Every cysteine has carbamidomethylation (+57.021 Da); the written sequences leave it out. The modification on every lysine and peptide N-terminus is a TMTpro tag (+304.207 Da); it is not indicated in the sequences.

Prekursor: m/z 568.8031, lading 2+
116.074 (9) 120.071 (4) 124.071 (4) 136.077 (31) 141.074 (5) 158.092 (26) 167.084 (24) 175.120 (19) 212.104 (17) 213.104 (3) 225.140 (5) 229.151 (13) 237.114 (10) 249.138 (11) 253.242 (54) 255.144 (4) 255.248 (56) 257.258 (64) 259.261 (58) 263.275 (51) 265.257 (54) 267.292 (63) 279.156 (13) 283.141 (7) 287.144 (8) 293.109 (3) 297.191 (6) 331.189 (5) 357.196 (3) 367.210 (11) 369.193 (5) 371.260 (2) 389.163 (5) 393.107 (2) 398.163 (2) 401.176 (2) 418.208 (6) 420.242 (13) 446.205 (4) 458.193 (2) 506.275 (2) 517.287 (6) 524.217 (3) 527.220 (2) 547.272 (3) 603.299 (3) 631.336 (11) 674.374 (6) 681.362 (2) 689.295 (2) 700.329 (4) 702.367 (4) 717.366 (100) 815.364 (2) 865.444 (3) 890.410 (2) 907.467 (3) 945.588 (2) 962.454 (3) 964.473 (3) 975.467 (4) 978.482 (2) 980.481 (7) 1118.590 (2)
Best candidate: DPNAYPR (99%)
Modified residues: only the fixed ones
Molecular formula: C44[13C]7H78N12[15N]2O15
Error: -2.7 ppm
Share of listed intensity explained: 28%
Backbone bonds with an ion: 6 of 6
Protein: Methylosome subunit pICln (Clns1a, A0A9J7FN44)
Position in protein: 69-75
Interpreted peaks: 136.08 [immonium Y]; 158.09 [y1-NH3+]; 175.12 [y1+]; 255.14 [y2-NH3+]; 283.14 [internal PNA]; 418.21 [y3-NH3+]; 420.24 [b1+]; 446.21 [internal PNAY]; 506.28 [y4+]; 517.29 [b2+]; 603.30 [y5-NH3+]; 631.34 [b3+]; 700.33 [y6-NH3+]; 702.37 [b4+]; 717.37 [y6+]; 865.44 [b5+]

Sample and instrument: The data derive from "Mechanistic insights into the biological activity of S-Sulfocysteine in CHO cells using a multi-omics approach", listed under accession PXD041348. Taxon: Cricetulus griseus. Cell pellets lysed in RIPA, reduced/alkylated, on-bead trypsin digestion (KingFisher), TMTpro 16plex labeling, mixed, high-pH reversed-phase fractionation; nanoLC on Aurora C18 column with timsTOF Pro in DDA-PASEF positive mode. Recorded for this sample: run type: fraction series; strain: CHO-K1 GS; material: cells; extract: tryptic peptides, high pH reversed-phase fraction; fraction: fraction 1. Proteins were cut into peptides with trypsin. The data come from timsTOF Pro.